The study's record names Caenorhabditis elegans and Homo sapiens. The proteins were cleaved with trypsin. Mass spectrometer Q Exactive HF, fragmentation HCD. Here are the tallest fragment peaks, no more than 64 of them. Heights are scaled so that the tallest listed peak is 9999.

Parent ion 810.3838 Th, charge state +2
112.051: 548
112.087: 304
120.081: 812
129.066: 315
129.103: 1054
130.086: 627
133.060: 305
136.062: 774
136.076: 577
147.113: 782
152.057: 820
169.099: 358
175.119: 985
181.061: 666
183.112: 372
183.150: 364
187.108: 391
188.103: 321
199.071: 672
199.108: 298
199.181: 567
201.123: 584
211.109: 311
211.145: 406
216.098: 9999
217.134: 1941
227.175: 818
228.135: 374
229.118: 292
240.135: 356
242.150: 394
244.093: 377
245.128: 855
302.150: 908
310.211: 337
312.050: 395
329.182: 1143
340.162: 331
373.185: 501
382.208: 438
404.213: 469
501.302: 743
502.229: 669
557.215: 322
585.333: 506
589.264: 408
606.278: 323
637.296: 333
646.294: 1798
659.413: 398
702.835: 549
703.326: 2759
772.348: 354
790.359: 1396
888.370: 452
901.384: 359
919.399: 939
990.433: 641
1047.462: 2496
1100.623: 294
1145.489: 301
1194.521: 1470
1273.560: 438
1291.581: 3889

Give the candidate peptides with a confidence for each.
SQLPFGAESPSDQEK (99%)

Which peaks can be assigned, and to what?
y1 147.11
y3 404.21
y5 606.28
y6 703.33
y7 790.36
y8 919.40
y9 990.43
y10 1047.46
y11 1194.52
y12 1291.58
y12 2+ 646.29
y13 2+ 702.84
b2 216.10
b3 329.18
y1-H2O 129.10
y1-NH3 130.09
y7-H2O 772.35
y8-H2O 901.38
y12-H2O 1273.56
b2-NH3 199.07
a2 188.10
internal-GA 129.07
internal-LP-CO 183.15
internal-LP 211.15
internal-PF-CO 217.13
internal-QL 242.15
internal-DQ 244.09
internal-PF 245.13
internal-PFG 302.15
internal-PFGA 373.19
internal-PFGAE 502.23
internal-PFGAES 589.26
immonium F 120.08

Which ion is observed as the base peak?
m/z 216.098 = b2; the first 2 residues (SQ), charge 1+.

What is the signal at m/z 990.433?
m/z 990.433 is due to y9, that is, the last 9 residues (AESPSDQEK), charge 1+.

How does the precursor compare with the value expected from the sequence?
m/z calculated: 810.3810. Resulting error: +3.4 ppm.

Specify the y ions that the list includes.
y1, y3, y5, y6, y7, y8, y9, y10, y11, y12 and y13.